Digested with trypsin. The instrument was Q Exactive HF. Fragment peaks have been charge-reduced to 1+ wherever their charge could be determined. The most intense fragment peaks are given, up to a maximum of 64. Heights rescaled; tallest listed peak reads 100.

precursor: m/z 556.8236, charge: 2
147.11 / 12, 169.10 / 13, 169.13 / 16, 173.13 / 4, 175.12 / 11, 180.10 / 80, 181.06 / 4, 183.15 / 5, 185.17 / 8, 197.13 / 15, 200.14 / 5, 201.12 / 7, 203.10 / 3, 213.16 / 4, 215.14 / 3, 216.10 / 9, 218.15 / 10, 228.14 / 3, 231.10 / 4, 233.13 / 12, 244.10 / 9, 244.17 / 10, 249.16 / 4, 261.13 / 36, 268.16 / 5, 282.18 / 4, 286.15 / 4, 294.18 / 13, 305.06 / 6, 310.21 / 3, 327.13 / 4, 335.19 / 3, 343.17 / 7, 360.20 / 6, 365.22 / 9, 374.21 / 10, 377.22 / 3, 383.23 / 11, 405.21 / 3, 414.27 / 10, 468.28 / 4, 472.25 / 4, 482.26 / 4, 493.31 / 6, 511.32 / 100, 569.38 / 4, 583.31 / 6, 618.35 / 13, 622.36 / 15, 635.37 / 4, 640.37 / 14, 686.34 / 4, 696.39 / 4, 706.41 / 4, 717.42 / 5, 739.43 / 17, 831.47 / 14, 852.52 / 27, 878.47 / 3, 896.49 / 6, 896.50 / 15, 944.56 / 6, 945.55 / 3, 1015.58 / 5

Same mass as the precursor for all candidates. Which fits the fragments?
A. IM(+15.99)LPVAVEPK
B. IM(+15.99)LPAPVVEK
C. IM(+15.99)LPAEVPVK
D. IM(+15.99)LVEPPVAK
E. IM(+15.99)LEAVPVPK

D
Matching b and y ions: 6 for A, 5 for B, 5 for C, 9 for D and 6 for E.

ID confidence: 99%
Ions assigned:
* 511.32 = y5+
* 261.13 = b2+
* 852.52 = y8+
* 739.43 = y7+
* 197.13 = b2-CH4SO+
* 622.36 = y6-H2O+
* 640.37 = y6+
* 294.18 = internal PPV
* 233.13 = a2+
* 147.11 = y1+
* 374.21 = b3+
* 414.27 = y4+
* 218.15 = y2+
* 365.22 = internal PPVA
* 201.12 = y2-NH3+
* 360.20 = internal M(+15.99)LV
* 200.14 = y2-H2O+
* 268.16 = internal PVA
* 635.37 = b6-CH4SO+
* 310.21 = b3-CH4SO+